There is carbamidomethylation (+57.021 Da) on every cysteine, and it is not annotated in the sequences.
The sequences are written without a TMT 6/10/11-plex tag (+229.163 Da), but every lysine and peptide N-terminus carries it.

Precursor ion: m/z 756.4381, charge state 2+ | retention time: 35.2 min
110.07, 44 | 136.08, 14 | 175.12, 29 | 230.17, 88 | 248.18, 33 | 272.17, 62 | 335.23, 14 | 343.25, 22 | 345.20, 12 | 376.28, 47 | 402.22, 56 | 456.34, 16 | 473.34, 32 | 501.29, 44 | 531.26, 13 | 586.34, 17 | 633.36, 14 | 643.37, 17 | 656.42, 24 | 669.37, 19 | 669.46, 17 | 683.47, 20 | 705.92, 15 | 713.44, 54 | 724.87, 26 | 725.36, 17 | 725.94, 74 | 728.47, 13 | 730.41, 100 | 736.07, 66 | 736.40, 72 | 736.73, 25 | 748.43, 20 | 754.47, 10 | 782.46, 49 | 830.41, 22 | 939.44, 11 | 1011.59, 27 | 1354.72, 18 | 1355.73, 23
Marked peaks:
tag ion	230.17
y1	376.28
b2	402.22
b3	501.29
y3	633.36
b5	669.37
y4	730.41
a6	754.47
b6	782.46
y7	1011.59
Ranked matches:
  GDVPALPPCK [0.99]
Molecular formula: C62[13C]8H116N14[15N]2O18S; Precursor mass error: +2.2 ppm; Bond coverage: 6 of 9; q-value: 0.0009; From protein: Mitochondrial-processing peptidase subunit beta (Pmpcb, Q03346)

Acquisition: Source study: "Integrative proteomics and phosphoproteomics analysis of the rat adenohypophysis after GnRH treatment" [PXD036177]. The sample originates from Rattus norvegicus. Sample conditions: material: adenohypophysis; multiplexed conditions: negative control and GnRH (gonadorelin) treated. Enzymatic digestion was performed using trypsin. Instrument: Q Exactive HF; fragmentation: HCD.